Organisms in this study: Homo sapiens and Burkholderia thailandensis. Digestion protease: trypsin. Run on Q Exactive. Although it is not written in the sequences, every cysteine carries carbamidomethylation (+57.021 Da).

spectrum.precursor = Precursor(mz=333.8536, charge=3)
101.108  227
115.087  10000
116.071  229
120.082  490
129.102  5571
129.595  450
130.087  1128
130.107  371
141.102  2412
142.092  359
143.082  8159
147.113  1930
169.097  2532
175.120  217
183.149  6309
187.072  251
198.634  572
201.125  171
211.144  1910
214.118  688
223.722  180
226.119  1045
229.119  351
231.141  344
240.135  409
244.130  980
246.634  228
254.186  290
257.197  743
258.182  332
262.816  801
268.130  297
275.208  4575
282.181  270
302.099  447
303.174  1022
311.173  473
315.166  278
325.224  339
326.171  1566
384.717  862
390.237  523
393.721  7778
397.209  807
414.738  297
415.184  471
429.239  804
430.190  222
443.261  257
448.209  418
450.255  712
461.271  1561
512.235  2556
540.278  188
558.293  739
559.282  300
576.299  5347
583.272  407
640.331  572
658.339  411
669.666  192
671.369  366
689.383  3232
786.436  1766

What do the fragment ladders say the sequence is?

For precursor m/z 333.8536 and charge 3+: neutral mass 998.539 Da.

y ladder from the C-terminus, baseline water + proton = 19.018:
y1 147.113: +128.095 = K
y2 275.208: +128.095 = K
y3 390.237: +115.029 = D
y4 461.271: +71.034 = A
y5 576.299: +115.028 = D
y6 689.383: +113.084 = L/I
y7 786.436: +97.053 = P
From the end of the y ladder to the whole peptide (MH+): 213.11 = a gap, perhaps G + R, or N + V

The b ladder begins at 1.007 (a proton) and is read from the N-terminus:
b2 143.082: +142.075 = perhaps A + A
b3 214.118: +71.036 = A
b4 311.173: +97.055 = P

Partial sequence: [gap 142.075]APLDADKK. I and L are not distinguished.

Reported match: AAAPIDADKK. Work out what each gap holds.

The gap of 142.075 is AA, calculated 142.074.
Whole peptide: calculated 998.540 Da, measured 998.539.

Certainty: 99%
Fragment ions: 101.108 is Imm-K | 115.087 is a2 | 129.102 is y1-H2O | 129.595 is y2-NH3++ | 130.087 is y1-NH3 | 130.107 is y1-H2O M+1 | 141.102 is int AP-CO | 143.082 is b2 | 147.113 is y1 | 169.097 is int AP | 183.149 is int PI-CO | 187.072 is int DA | 201.125 is int ID-CO | 211.144 is int PI | 214.118 is b3 | 229.119 is int ID | 231.141 is y4++ | 240.135 is int AAP | 244.130 is int DK | 257.197 is y2-H2O | 258.182 is y2-NH3 | 262.816 is y7+++ | 275.208 is y2 | 282.181 is int API | 302.099 is int DAD | 311.173 is b4 | 315.166 is int ADK | 326.171 is int PID | 384.717 is y7-H2O++ | 390.237 is y3 | 393.721 is y7++ | 397.209 is int APID | 415.184 is int IDAD | 429.239 is y8++ | 430.190 is int DADK | 443.261 is y4-H2O | 461.271 is y4 | 512.235 is int PIDAD | 558.293 is y5-H2O | 576.299 is y5 | 640.331 is int PIDADK | 671.369 is y6-H2O | 689.383 is y6 | 786.436 is y7